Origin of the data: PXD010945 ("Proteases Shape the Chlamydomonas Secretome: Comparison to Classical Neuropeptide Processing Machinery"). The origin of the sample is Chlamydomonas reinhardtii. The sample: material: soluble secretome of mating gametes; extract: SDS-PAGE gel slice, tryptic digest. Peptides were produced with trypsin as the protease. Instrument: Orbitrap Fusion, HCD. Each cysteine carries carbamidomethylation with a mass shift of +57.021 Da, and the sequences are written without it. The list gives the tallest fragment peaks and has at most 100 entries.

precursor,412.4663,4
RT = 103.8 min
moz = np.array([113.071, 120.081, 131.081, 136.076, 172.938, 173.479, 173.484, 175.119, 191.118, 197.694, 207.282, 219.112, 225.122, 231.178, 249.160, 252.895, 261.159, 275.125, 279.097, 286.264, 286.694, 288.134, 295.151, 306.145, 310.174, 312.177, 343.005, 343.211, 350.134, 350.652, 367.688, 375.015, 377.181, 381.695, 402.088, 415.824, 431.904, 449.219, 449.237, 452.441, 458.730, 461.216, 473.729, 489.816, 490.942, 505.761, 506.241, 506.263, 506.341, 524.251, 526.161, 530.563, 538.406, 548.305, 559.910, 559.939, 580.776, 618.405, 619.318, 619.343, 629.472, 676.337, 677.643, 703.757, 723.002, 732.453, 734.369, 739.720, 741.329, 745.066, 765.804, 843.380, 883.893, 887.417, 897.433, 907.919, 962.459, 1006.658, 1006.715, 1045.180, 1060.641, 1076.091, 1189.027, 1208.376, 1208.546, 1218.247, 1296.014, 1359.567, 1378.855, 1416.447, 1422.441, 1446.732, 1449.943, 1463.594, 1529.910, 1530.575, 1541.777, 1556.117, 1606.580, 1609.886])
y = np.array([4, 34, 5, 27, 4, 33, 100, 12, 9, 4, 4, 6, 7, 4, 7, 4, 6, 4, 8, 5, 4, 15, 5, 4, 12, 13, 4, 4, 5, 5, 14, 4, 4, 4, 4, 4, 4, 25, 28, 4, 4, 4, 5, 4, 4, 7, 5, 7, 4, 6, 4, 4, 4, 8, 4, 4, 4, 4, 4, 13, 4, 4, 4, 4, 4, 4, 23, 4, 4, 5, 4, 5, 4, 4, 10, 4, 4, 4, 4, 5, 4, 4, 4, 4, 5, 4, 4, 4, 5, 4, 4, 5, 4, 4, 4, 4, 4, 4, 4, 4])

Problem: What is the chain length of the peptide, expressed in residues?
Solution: 14 residues.

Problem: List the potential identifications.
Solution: GTFAFIIYDAVHHR, 99%

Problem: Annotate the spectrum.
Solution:
175.12 → y1
312.18 → y2
449.24 → y3
225.12 → y3²⁺
548.31 → y4
619.34 → y5
310.17 → y5²⁺
734.37 → y6
367.69 → y6²⁺
897.43 → y7
449.22 → y7²⁺
505.76 → y8²⁺
306.15 → b3
377.18 → b4
524.25 → b5
295.15 → y2-NH3
288.13 → b3-H2O
506.24 → b5-H2O
619.32 → b6-H2O
131.08 → a2
350.13 → internal YDA
120.08 → imm(F)
136.08 → imm(Y)
506.26 → y8²⁺+i

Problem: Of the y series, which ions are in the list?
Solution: y1, y2, y3, y4, y5, y6, y7 and y8.

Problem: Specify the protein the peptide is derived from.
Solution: Uncharacterized protein (CHLRE_16g680700v5, A8J3W1), residues 156 to 169.